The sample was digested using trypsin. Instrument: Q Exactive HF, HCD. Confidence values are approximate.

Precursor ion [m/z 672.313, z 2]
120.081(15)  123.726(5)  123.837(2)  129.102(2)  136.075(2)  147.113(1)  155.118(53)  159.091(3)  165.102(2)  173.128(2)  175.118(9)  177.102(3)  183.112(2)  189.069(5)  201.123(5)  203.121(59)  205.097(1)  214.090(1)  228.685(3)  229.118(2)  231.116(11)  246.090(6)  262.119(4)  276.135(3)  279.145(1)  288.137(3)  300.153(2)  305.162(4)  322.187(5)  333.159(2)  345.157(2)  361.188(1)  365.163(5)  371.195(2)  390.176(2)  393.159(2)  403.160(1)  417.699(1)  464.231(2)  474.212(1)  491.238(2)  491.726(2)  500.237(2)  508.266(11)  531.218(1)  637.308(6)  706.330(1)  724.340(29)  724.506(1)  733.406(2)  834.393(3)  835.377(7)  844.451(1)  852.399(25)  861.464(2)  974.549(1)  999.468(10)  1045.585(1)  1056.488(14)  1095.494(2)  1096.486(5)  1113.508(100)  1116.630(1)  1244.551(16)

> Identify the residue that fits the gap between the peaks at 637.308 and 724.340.
A residue mass of 87.032, that of serine (S), matches the observed gap of 87.032.

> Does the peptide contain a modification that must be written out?
No reportable modification.

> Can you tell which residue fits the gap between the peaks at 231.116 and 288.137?
Observed difference: 57.021. Matching residue: glycine (G). Residue mass: 57.021.

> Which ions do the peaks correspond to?
175.12 y1 +R | 322.19 y2 +F | 508.27 y3 +W | 637.31 y4 +E | 724.34 y5 +S | 852.40 y6 +Q | 999.47 y7 +F | 500.24 y7++ | 1056.49 y8 +G | 1113.51 y9 +G | 1244.55 y10 +M | 231.12 b2 +VM | 288.14 b3 +G | 345.16 b4 +G | 305.16 y2-NH3 | 491.24 y3-NH3 | 706.33 y5-H2O | 834.39 y6-H2O | 835.38 y6-NH3 | 417.70 y6-H2O++ | 491.73 y7-NH3++ | 1095.49 y9-H2O | 1096.49 y9-NH3 | 474.21 b5-H2O | 203.12 a2 | 177.10 int(GF-CO) | 189.07 int(MG) | 205.10 int(GF) | 246.09 int(MGG) | 262.12 int(GGF) | 276.14 int(FQ) | 390.18 int(GGFQ) | 393.16 int(MGGF) | 403.16 int(SEW) | 531.22 int(QSEW) | 120.08 imm. F | 159.09 imm. W

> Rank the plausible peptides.
* VMGGFQSEWFR, probability 0.99

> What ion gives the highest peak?
What appears at m/z 1113.508 is y9, namely the last 9 residues (GGFQSEWFR), charge 1+.

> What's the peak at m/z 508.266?
For m/z 508.266, the assignment is y3: the last 3 residues (WFR), charge 1+.

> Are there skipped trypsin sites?
There are none.

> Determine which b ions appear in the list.
b2, b3 and b4.